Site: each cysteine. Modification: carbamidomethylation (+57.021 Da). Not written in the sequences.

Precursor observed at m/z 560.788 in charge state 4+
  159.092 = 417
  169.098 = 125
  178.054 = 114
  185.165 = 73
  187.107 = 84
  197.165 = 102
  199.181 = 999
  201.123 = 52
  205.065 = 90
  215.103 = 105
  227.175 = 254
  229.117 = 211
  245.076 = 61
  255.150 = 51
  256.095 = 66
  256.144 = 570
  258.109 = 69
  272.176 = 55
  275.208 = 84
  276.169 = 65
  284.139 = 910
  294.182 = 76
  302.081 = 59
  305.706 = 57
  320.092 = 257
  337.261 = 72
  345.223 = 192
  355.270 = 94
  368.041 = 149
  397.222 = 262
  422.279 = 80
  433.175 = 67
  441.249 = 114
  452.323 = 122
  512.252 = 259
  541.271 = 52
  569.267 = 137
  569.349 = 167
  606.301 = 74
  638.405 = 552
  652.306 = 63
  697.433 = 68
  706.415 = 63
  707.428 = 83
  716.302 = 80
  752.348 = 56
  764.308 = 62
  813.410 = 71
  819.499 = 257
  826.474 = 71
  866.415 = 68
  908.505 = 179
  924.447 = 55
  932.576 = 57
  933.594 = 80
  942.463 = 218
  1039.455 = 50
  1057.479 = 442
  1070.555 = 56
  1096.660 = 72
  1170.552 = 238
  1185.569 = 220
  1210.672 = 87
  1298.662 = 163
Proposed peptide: KLLPWLDGM[Oxidation]LDEDEKFFK
ID confidence: very strong, 99%
Molecular formula: C105H158N22O30S
Cleavages seen: 10 of 17
Order not fixed by the main ion series: K1-L3, L6-M9, D13-E14, F17-K18
Annotated peaks:
b5: 638.405
y8: 1057.479
imm W: 159.092
int LPW: 397.222
int PWLD: 512.252
int DGM[Oxidation]: 320.092
y9: 1170.552
y7: 942.463
y4: 569.349
b11: 1298.662
int PWLDG: 569.267
b4: 452.323
y3: 441.249
b3: 355.270
int PWLDGM[Oxidation]: 716.302
y2: 294.182
b3-H2O: 337.261
y6: 813.410
int LDGM[Oxidation]: 433.175
y2-H2O: 276.169
b9: 1070.555
y7-H2O: 924.447
y8-H2O: 1039.455

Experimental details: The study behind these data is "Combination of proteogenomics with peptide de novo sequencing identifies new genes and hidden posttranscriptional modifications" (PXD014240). Sample species: Sordaria macrospora. Sample details: strain: R19027 (wild type); genotype: wild type; genome: PRJNA391581; material: mycelium; time: 7 days; medium: BMM liquid medium; method: trypsin digestion, pH 8. The protease here was trypsin.